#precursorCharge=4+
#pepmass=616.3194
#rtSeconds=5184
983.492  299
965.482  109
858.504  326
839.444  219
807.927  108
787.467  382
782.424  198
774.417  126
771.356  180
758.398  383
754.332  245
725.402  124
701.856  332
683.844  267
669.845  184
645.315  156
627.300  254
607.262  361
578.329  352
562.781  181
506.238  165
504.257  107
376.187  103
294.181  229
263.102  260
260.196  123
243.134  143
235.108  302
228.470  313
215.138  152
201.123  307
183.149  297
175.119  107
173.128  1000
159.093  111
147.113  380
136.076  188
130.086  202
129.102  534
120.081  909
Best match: RFGMDFKEIELIGSGGFGQVFK
Conf.: confident
Modified residues: none
Chemical formula: C114H172N28O31S
Precursor error: +0.8 ppm
Share of listed intensity explained: 55%
Order taken from the database: R1-D5, K7-E8, G13-S14, G18-V20
Peak identities:
120.081,Imm-F
129.102,y1-H2O
130.086,y1-NH3
147.113,y1
215.138,internal EI-CO
235.108,internal DF-CO
243.134,internal EI
263.102,internal DF
294.181,y2
506.238,b8++
562.781,b9++
578.329,y5
607.262,b5
627.300,b10++
683.844,b11++
725.402,y6
754.332,b6
782.424,y7
839.444,y8
965.482,y10-H2O
983.492,y10

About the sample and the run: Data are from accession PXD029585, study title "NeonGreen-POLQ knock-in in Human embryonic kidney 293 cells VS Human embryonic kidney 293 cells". The sample was taken from Homo sapiens. Proteins were subjected to digestion with trypsin. Instrument: Orbitrap Exploris 480 (fragmentation by HCD).